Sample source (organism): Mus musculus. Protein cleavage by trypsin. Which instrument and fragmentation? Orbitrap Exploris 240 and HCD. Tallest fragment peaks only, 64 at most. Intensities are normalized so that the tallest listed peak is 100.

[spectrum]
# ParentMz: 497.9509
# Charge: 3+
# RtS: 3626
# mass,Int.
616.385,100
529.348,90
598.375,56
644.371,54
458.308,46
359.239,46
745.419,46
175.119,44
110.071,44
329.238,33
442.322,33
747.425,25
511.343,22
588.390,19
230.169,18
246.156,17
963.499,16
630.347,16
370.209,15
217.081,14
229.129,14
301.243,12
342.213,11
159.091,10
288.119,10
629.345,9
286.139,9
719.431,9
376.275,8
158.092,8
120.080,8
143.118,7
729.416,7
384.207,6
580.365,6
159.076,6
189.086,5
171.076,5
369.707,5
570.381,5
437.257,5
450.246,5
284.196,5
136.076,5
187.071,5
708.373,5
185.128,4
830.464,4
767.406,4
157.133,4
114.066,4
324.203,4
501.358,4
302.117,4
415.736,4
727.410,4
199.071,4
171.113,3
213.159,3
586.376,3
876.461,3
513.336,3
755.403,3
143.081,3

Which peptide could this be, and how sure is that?
(tmt)-VLSSMTDAVLAR, 99%

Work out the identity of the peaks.
b_4 = 616.39, b_3 = 529.35, b_4-18 = 598.38, y_6 = 644.37, y_4 = 458.31, y_3 = 359.24, y_7 = 745.42, y_1 = 175.12, b_1 = 329.24, b_2 = 442.32, b_5 = 747.43, b_3-18 = 511.34, a_4 = 588.39, cleaved tag = 230.17, y_2 = 246.16, b_7 = 963.50, TD internal = 217.08, y_2-17 = 229.13, a_1 = 301.24, y_3-17 = 342.21, TDA internal = 288.12, DAV internal = 286.14, a_5 = 719.43, y_1-17 = 158.09, AV-28 internal = 143.12, b_5-18 = 729.42, DA-28 internal = 159.08, TD-28 internal = 189.09, AVL internal = 284.20, DA internal = 187.07, LA internal = 185.13, b_6-18 = 830.46, LA-28 internal = 157.13, a_3 = 501.36, y_7-18 = 727.41, TD-18 internal = 199.07, AV internal = 171.11, VL internal = 213.16, y_8 = 876.46

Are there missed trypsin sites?
None.

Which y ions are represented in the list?
y1, y2, y3, y4, y6, y7 and y8.

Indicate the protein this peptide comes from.
Ornithine transcarbamylase, mitochondrial (Otc, P11725), residues 130 to 141.